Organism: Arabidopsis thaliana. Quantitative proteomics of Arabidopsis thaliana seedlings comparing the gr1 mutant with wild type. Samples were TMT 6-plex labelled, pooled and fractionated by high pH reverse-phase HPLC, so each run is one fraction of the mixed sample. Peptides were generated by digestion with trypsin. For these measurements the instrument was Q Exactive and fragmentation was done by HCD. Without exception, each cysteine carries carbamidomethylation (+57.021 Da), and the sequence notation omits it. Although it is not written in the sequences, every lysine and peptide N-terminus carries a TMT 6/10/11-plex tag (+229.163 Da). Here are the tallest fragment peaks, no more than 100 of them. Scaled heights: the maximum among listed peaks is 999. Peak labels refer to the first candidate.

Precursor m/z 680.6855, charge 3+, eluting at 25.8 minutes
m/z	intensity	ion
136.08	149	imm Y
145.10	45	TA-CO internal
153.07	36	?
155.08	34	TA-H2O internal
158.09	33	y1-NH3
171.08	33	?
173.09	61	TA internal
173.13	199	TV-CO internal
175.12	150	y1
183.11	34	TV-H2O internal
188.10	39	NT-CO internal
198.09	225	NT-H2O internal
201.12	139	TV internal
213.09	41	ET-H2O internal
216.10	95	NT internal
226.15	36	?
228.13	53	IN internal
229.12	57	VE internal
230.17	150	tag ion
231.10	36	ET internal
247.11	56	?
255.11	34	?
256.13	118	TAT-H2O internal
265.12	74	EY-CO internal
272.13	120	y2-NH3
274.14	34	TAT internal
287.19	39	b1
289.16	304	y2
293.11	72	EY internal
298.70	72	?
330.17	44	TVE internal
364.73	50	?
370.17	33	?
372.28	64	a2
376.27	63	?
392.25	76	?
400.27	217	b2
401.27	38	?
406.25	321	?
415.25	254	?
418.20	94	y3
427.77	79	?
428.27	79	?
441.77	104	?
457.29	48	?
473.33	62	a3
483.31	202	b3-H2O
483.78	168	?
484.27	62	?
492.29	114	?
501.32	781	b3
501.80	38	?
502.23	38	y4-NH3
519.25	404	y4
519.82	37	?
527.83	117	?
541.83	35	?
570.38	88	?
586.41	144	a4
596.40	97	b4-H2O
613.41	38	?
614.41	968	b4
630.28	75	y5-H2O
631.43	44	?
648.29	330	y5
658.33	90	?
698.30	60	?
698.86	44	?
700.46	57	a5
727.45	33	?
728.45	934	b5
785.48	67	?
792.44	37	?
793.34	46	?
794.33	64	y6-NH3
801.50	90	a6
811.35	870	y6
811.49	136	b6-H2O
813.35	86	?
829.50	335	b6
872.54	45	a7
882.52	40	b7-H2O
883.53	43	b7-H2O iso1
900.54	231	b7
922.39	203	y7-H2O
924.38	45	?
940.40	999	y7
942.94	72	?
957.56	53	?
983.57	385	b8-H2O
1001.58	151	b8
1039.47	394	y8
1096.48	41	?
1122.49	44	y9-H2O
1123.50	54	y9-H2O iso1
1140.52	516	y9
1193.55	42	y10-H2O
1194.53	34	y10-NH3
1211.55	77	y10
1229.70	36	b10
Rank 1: GITINTATVEYETENR 0.99
Modifications: only the fixed ones
Elemental formula: C84[13C]4H143N22[15N]O32
Monoisotopic mass: 2039.0374 Da
Precursor mass error: -1.3 ppm
Intensity explained: 80%
Cleavages seen: 15 of 15
Stretches of unproven order: none